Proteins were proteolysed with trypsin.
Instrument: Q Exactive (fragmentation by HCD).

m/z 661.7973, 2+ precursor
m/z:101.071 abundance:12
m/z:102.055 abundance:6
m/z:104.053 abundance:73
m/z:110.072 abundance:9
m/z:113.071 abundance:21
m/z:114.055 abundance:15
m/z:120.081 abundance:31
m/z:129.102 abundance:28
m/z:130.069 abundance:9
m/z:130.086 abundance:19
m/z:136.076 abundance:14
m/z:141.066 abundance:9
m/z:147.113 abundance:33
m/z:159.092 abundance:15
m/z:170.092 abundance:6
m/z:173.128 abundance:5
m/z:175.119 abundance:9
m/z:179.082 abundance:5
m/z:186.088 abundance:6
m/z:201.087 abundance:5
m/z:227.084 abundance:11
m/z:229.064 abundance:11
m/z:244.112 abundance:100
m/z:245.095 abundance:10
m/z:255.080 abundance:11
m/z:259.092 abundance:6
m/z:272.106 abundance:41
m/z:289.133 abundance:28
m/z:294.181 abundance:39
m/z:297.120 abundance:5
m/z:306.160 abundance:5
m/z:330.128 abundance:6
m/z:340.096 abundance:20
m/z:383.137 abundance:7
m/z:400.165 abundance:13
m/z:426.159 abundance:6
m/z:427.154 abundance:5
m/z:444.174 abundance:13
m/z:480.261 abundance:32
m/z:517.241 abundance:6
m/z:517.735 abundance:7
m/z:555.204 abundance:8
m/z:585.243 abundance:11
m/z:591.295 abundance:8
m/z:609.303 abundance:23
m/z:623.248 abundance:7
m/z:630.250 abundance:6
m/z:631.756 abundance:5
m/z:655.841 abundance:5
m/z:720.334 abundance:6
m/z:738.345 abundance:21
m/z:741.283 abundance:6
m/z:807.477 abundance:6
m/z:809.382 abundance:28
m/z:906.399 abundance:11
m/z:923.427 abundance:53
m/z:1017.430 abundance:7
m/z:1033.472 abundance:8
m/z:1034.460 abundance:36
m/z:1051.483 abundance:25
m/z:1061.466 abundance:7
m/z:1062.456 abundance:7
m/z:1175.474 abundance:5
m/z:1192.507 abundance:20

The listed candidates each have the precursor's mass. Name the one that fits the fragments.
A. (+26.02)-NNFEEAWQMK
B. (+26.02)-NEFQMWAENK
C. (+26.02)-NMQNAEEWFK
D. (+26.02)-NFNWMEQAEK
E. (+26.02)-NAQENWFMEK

C, which is (+26.02)-NMQNAEEWFK.

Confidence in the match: 0.85
Peak annotations: 101.071 -> Q immonium, 102.055 -> E immonium, 104.053 -> M immonium, 113.071 -> a1+, 120.081 -> F immonium, 129.102 -> y1-H2O+, 130.086 -> y1-NH3+, 141.066 -> b1+, 147.113 -> y1+, 159.092 -> W immonium, 186.088 -> internal NA, 201.087 -> internal AE, 244.112 -> a2+, 255.080 -> b2-NH3+, 259.092 -> internal EE, 272.106 -> b2+, 294.181 -> y2+, 330.128 -> internal AEE, 383.137 -> b3-NH3+, 400.165 -> b3+, 444.174 -> internal NAEE, 480.261 -> y3+, 517.241 -> y8-H2O++, 517.735 -> y8-NH3++, 585.243 -> b5+, 591.295 -> y4-H2O+, 609.303 -> y4+, 720.334 -> y5-H2O+, 738.345 -> y5+, 809.382 -> y6+, 906.399 -> y7-NH3+, 923.427 -> y7+, 1033.472 -> y8-H2O+, 1034.460 -> y8-NH3+, 1051.483 -> y8+